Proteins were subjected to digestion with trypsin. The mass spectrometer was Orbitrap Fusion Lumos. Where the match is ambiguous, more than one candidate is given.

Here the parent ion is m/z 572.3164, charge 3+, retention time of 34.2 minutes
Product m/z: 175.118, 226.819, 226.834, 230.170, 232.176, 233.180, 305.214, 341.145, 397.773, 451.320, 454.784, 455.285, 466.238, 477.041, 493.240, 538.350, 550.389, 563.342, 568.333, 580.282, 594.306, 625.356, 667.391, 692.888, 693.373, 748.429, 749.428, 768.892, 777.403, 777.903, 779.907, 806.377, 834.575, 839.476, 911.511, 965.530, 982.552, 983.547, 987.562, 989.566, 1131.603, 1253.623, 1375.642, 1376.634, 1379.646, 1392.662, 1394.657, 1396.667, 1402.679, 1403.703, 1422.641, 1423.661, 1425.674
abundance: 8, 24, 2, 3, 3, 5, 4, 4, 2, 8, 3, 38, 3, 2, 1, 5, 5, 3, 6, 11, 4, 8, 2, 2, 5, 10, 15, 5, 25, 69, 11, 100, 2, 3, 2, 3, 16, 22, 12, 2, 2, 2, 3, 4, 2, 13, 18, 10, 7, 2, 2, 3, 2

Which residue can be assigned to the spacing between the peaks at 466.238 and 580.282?
Gap: 114.044 | Match: asparagine (N) | Residue mass: 114.043

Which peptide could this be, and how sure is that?
* [TMTpro]-GK[TMTpro]DPENYQR (0.95)

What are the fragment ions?
- y1, 175.118
- cleaved tag, 305.214
- internal-PEN, 341.145
- b2^2+, 397.773
- b3^2+, 455.285
- y3, 466.238
- b5^2+, 568.333
- y4, 580.282
- b6^2+, 625.356
- y6, 806.377

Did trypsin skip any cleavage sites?
1 missed, following K2.

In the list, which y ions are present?
y1, y3, y4 and y6.

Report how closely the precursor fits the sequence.
Computed m/z 572.3171, giving -1.3 ppm error.